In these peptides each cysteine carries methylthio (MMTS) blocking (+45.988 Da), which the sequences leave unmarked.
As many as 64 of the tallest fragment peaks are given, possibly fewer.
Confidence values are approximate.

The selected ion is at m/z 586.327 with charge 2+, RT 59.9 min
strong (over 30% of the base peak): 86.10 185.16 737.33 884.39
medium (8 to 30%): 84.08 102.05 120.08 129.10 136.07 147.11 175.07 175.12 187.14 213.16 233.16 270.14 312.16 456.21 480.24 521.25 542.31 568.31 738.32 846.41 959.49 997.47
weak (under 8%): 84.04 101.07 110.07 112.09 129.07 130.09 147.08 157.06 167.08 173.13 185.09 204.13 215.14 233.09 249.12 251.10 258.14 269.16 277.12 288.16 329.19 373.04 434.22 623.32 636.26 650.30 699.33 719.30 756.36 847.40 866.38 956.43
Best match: LVLFDKHDGK, 99%
PTMs: none
Calculated mass: 1170.6397 Da
Matched intensity: 49%
Bonds covered: 6 of 9
From protein: Arrestin-related trafficking adapter 5 (ART5, P53244)
Organism: Saccharomyces cerevisiae
Measured neutral mass: 1170.639 Da
Identified fragments: 147.11 is y1, 204.13 is y2, 456.21 is y4, 699.33 is y6, 846.41 is y7, 959.49 is y8, 480.24 is y8++, 213.16 is b2, 129.10 is y1-H2O, 130.09 is y1-NH3, 185.16 is a2, 84.08 is Imm-K-NH3, 86.10 is Imm-L/I, 110.07 is Imm-H, 120.08 is Imm-F

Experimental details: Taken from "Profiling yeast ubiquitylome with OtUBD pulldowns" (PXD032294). The sample was obtained from Saccharomyces cerevisiae. The sample: material: whole cell lysate, affinity pulldown eluate; medium: YPD; time: mid-exponential phase. The proteins had been digested by trypsin. MS instrument: Q Exactive.